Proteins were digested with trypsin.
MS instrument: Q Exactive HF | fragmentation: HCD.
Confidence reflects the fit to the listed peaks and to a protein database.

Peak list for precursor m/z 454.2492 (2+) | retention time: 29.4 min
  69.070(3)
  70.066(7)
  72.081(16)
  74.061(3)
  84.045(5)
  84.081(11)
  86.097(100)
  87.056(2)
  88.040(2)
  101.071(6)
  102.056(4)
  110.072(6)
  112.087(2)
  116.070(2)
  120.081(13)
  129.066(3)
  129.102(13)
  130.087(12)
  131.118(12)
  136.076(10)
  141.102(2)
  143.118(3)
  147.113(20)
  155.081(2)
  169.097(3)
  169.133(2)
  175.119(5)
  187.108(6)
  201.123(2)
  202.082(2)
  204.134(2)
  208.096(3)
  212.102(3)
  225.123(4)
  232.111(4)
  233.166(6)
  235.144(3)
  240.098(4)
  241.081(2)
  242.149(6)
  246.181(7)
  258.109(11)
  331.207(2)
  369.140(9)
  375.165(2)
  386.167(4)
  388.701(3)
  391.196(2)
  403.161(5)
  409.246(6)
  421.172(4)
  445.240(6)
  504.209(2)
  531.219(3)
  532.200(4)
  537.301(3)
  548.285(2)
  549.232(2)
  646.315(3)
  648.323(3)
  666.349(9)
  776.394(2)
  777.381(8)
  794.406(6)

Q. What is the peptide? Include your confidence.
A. IQEQYVK
Chance of being right: 0.99
Could also be: none found

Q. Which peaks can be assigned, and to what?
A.
- 72.081: imm. V
- 84.045: imm. E-18
- 84.081: imm. K-17
- 86.097: imm. L/I
- 101.071: imm. Q
- 102.056: imm. E
- 129.102: y(1)-18
- 130.087: y(1)-17
- 136.076: imm. Y
- 147.113: y(1)
- 225.123: b(2)-17
- 240.098: internal-QE-18
- 242.149: b(2)
- 246.181: y(2)
- 258.109: internal-QE
- 386.167: internal-QEQ
- 388.701: y(6)-18^2
- 391.196: internal-QYV
- 403.161: internal-EQY-18
- 409.246: y(3)
- 421.172: internal-EQY
- 445.240: prec-18^2
- 537.301: y(4)
- 549.232: internal-QEQY
- 666.349: y(5)
- 776.394: y(6)-18
- 777.381: y(6)-17
- 794.406: y(6)